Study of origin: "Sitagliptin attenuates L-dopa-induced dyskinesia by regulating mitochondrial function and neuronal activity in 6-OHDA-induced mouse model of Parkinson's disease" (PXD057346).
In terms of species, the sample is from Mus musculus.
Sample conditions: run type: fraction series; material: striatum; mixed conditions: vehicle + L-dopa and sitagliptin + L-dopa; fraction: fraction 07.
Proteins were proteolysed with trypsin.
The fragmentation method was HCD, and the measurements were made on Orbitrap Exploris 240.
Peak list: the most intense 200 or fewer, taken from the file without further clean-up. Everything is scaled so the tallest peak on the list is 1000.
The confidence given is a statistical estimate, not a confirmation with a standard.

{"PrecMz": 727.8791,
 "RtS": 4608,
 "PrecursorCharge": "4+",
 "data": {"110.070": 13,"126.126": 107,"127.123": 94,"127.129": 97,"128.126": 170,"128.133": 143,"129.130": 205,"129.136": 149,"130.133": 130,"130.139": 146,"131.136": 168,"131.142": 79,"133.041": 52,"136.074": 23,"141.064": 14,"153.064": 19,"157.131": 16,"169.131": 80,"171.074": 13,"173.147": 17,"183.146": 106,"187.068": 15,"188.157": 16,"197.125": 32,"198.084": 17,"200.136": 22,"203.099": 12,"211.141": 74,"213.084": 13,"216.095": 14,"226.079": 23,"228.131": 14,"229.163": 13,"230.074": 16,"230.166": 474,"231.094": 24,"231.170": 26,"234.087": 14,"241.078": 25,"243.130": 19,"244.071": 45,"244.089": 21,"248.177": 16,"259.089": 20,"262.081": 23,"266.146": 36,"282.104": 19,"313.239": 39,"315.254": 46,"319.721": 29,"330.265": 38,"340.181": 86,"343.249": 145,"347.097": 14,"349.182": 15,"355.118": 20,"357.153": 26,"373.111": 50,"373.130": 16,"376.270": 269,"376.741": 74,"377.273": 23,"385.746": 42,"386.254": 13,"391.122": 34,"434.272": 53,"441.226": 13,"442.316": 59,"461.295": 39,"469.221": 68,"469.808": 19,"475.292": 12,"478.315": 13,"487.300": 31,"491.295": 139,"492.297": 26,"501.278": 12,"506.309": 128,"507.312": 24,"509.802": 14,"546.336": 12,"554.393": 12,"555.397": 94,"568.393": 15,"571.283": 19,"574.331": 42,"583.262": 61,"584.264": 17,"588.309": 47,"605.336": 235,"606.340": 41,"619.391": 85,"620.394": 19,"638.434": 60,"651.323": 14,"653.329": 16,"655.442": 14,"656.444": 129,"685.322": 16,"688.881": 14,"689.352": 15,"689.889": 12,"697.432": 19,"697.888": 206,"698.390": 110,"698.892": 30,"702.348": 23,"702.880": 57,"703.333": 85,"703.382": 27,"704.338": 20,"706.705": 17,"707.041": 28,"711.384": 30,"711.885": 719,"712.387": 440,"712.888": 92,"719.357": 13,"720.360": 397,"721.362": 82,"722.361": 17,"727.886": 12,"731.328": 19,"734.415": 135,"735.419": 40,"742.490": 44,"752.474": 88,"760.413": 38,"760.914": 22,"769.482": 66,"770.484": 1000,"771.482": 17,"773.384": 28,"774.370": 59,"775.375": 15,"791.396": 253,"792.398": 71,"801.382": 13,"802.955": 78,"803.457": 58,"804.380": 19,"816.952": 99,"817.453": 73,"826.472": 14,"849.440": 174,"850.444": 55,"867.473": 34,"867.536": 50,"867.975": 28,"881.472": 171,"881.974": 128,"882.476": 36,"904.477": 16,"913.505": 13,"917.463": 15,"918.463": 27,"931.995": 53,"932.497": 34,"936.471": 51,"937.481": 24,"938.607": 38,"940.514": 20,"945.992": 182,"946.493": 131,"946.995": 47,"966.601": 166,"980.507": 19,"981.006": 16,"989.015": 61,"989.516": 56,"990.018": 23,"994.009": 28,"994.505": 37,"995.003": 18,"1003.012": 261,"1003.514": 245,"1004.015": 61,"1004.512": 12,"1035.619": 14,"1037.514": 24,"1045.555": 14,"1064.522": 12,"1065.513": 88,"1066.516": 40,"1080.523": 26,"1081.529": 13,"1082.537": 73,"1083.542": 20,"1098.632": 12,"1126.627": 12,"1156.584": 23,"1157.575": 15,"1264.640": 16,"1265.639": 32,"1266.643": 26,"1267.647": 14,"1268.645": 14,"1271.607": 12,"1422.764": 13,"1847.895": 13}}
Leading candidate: (tmt)-LYLDDSEK(tmt)PLEENLADNDK(tmt), 99%
Mods: a TMT 6/10/11-plex tag on the N-terminus, a TMT 6/10/11-plex tag on K8 and a TMT 6/10/11-plex tag on K19
Elemental formula: C119[13C]12H209N26[15N]3O44
Theoretical neutral mass: 2907.5322 Da
Share of listed intensity explained: 67%
Bonds covered: 18 of 18
Protein's organism: Mus musculus
Neutral mass: 2907.487 Da
Order not shown by the fragments: none
Fragment annotation: y1 at 376.270; y2 at 491.295; y3 at 605.336; y4 at 720.360; y5 at 791.396; y6 at 904.477; b1 at 343.249; b2 at 506.309; b3 at 619.391; b4 at 734.415; b5 at 849.440; b6 at 936.471; b7 at 1065.513; b8 at 1422.764; b8^2 at 711.885; b9^2 at 760.413; b10^2 at 816.952; b11^2 at 881.472; b12^2 at 945.992; b13^2 at 1003.012; y3-NH3 at 588.309; y4-H2O at 702.348; y4-NH3 at 703.333; y5-H2O at 773.384; y5-NH3 at 774.370; b6-H2O at 918.463; b8-H2O^2 at 702.880; b13-H2O^2 at 994.009; a1 at 315.254; a2 at 478.315; a7 at 1037.514; int(PL-CO) at 183.146; int(AD) at 187.068; int(NL-CO) at 200.136; int(PL) at 211.141; int(EN-CO) at 216.095; int(EN-H2O) at 226.079; int(NL) at 228.131; int(DN) at 230.074; int(EE-CO) at 231.094; int(EE-H2O) at 241.078; int(LE) at 243.130; int(EN) at 244.089; int(EE) at 259.089; int(PLE) at 340.181; int(EEN-H2O) at 355.118; int(EEN) at 373.130; int(PLEE) at 469.221; int(EK(tmt)) at 487.300; int(K(tmt)PL) at 568.393; int(SEK(tmt)) at 574.331; int(PLEEN) at 583.262; int(DSEK(tmt)) at 689.352; int(EK(tmt)PL) at 697.432; imm Y at 136.074; cleaved tag at 230.166; reporter at 126.126; reporter at 127.123; reporter at 127.129; reporter at 128.126; reporter at 128.133; reporter at 129.130; reporter at 129.136; reporter at 130.133; reporter at 130.139; reporter at 131.136; reporter at 131.142; cleaved tag isotope at 231.170; y1 isotope at 377.273; y2 isotope at 492.297; b2 isotope at 507.312; int(PLEEN) isotope at 584.264; y3 isotope at 606.340; b3 isotope at 620.394; b8-H2O^2 isotope at 703.382; y4-NH3 isotope at 704.338; b8^2 isotope at 712.387; b8^2 2nd isotope at 712.888; y4 isotope at 721.362; y4 2nd isotope at 722.361; b4 isotope at 735.419; b9^2 isotope at 760.914; y5-NH3 isotope at 775.375; y5 isotope at 792.398; b10^2 isotope at 817.453; b5 isotope at 850.444; b11^2 isotope at 881.974; b11^2 2nd isotope at 882.476; b6 isotope at 937.481; b12^2 isotope at 946.493; b12^2 2nd isotope at 946.995; b13-H2O^2 isotope at 994.505; b13-H2O^2 2nd isotope at 995.003; b13^2 isotope at 1003.514; b13^2 2nd isotope at 1004.015; b13^2 3rd isotope at 1004.512; b7 isotope at 1066.516